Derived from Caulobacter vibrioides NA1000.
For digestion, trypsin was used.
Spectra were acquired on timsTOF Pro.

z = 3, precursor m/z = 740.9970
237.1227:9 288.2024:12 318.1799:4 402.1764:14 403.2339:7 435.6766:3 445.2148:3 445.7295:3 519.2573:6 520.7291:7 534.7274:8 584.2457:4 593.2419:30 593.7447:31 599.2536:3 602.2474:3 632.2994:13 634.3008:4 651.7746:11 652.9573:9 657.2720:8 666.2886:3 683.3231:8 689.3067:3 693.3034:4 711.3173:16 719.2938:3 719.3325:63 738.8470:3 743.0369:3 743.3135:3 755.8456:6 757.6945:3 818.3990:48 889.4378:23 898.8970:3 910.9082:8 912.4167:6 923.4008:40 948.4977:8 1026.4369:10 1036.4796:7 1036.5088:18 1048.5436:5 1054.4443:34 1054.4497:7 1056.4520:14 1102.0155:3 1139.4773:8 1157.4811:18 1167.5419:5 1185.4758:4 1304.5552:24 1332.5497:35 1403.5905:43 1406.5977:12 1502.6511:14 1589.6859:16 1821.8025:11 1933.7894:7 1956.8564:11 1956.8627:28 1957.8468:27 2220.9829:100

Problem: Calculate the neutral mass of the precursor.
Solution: It comes to 2219.969 Da, via (m/z − 1.00728) × 3.

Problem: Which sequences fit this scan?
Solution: TYHATHPDMMFAVSNDDLR [confident]

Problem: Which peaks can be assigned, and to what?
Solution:
- y2, 288.2024
- y3, 403.2339
- y5, 632.2994
- y6, 719.3325
- y7, 818.3990
- y8, 889.4378
- y8 2+, 445.2148
- y9, 1036.5088
- y10, 1167.5419
- y13 2+, 755.8456
- y17, 1956.8627
- y17 3+, 652.9573
- b3, 402.1764
- b6, 711.3173
- b8, 923.4008
- b9, 1054.4443
- b10, 1185.4758
- b10 2+, 593.2419
- b11, 1332.5497
- b12, 1403.5905
- b13, 1502.6511
- b14, 1589.6859
- b17, 1933.7894
- b6-H2O, 693.3034
- b10-H2O 2+, 584.2457
- a2, 237.1227
- a6, 683.3231
- a10, 1157.4811
- a11, 1304.5552
- prec, 2220.9829
- int(FAV), 318.1799
- b10 2+ 13C, 593.7447